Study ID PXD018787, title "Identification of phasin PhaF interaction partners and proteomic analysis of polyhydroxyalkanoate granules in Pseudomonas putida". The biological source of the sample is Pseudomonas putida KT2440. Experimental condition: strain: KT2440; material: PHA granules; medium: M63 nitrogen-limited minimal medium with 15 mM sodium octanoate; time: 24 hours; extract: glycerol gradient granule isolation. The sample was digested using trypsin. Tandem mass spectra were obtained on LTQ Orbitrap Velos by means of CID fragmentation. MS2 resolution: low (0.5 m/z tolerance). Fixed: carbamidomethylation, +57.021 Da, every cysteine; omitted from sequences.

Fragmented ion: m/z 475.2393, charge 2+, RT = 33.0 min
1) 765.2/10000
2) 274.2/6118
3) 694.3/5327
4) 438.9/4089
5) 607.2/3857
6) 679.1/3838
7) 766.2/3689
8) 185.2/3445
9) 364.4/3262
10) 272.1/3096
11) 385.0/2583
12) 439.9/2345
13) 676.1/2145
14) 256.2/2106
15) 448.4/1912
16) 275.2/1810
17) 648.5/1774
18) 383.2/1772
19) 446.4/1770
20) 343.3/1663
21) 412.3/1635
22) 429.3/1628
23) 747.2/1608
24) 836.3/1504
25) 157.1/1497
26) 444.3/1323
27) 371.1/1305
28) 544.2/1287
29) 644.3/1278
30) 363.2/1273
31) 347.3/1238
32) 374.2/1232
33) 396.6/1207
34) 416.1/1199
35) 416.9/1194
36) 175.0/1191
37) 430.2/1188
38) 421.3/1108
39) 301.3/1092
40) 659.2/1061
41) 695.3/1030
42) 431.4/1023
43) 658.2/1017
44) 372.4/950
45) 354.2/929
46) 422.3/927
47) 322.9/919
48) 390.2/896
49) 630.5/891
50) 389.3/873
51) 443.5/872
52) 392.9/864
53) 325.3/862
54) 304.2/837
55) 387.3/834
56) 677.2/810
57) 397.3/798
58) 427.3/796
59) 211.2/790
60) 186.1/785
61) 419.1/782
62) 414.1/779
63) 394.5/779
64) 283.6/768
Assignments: 175.0 y1 +R, 274.2 y2 +V, 389.3 y3 +D, 607.2 y5 +MS, 304.2 y5²⁺, 694.3 y6 +S, 765.2 y7 +A, 383.2 y7²⁺, 836.3 y8 +A, 419.1 y8²⁺, 185.2 b2 +LA, 256.2 b3 +A, 343.3 b4 +S, 658.2 b7-H2O, 157.1 a2 or y1-H2O, 695.3 y6 13C, 766.2 y7 13C
Sequences that fit:
1. LAASMSDVR (confidence 99%)
Elemental formula: C38H68N12O14S; Calculated mass: 948.4699 Da; Error: -6.1 ppm; Intensity explained: 41%; Protein: Methyl-accepting chemotaxis transducer (PP_2310, Q88KI0); Position in protein: 231-239; Precursor neutral mass: 948.464 Da